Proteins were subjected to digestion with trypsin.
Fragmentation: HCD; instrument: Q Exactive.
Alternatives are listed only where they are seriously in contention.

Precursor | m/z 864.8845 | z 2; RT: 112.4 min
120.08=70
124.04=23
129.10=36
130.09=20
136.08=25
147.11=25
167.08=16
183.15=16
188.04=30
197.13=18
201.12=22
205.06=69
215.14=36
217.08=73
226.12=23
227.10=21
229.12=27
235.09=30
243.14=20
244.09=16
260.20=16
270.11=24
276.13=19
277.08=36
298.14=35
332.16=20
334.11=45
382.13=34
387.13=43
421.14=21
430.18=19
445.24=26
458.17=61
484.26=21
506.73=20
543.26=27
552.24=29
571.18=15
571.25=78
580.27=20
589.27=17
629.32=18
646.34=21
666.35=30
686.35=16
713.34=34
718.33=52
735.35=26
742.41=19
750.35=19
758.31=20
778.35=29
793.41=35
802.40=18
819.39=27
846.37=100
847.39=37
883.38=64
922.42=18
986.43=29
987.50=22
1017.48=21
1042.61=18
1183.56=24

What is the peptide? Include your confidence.
C[+57.0215]PEALFQPSFLGM[+15.9949]ES
P(correct): 99%
Not ruled out: -

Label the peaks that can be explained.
{"y2": 235.09, "y3": 382.13, "y5": 552.24, "y8": 883.38, "b3": 387.13, "b4": 458.17, "b5": 571.25, "b6": 718.33, "b7": 846.37, "y2-H2O": 217.08, "y4-H2O": 421.14, "y8-CH4SO": 819.39, "a4": 430.18, "a5": 543.26, "int PEA": 298.14, "int PSF": 332.16, "int GM[+15.9949]E": 334.11, "int PSFL": 445.24, "int PEALFQ": 686.35, "imm. F": 120.08}

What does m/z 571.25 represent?
The ion observed at m/z 571.25 is b5. It represents the first 5 residues (CPEAL), charge 1+.